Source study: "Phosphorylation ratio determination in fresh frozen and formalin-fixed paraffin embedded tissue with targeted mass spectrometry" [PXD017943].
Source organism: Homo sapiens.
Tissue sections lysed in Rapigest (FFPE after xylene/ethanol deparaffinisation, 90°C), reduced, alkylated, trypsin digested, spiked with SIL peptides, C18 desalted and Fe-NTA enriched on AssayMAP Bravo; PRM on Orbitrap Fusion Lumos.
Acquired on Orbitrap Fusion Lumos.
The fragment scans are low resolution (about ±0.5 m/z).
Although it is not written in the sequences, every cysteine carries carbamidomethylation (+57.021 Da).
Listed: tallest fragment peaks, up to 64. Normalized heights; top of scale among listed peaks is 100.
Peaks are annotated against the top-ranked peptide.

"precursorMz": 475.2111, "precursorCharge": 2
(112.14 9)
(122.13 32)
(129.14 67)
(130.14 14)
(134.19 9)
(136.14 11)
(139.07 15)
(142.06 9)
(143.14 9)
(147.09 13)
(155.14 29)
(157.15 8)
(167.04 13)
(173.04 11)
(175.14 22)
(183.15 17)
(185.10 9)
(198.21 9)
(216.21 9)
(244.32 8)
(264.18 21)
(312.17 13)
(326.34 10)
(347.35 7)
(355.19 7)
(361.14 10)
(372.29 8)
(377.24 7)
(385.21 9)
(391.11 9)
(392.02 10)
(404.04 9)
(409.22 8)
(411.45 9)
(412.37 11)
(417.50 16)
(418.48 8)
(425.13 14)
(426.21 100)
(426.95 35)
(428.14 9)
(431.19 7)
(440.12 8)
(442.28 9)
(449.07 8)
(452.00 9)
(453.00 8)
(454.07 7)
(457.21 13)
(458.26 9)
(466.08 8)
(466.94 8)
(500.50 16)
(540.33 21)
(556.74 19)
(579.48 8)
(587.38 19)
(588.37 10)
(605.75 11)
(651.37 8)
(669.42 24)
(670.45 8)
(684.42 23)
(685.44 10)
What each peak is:
ion	m/z
y1	175.14
y4	540.33
y5	669.42
y1-H2O	157.15
y3-H2O	409.22
b2-H3PO4	183.15
b3-H3PO4	312.17
b4-H3PO4	425.13
b3-H2O or y6²⁺	392.02
precursor-H3PO4²⁺	426.21
y5 13C	670.45
Ranked matches:
1. S[Phospho]LELHDR, probability 0.70
2. S[Phospho]IEDLHR, probability 0.25
Observed mass: 948.408 Da